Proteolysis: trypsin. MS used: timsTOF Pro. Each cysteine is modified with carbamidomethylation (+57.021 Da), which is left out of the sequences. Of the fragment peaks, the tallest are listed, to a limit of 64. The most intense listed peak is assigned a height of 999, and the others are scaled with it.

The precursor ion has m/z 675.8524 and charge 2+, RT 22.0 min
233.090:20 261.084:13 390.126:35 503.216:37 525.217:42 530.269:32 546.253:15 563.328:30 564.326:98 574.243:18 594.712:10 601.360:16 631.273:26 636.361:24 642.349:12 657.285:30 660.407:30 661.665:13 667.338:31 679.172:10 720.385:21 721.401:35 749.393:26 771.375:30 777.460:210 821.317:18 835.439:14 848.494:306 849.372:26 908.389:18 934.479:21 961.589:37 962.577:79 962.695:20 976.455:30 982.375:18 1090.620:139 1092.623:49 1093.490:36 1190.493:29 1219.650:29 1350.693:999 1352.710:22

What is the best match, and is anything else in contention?
MEELATLYRPK [confident, 99%]

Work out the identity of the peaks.
a(2) at 233.090 | b(2) at 261.084 | b(3) at 390.126 | b(4) at 503.216 | a(5) at 546.253 | y(4) at 563.328 | b(5) at 574.243 | b(6)-18 at 657.285 | precursor-17^2 at 667.338 | y(6) at 777.460 | y(7) at 848.494 | y(8) at 961.589 | y(9) at 1090.620 | y(10) at 1219.650 | precursor at 1350.693

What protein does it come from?
Serine hydroxymethyltransferase (PDIGIT_LOCUS7655, A0A9W4XJU3), residues 214 to 224.

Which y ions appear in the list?
y4, y6, y7, y8, y9 and y10.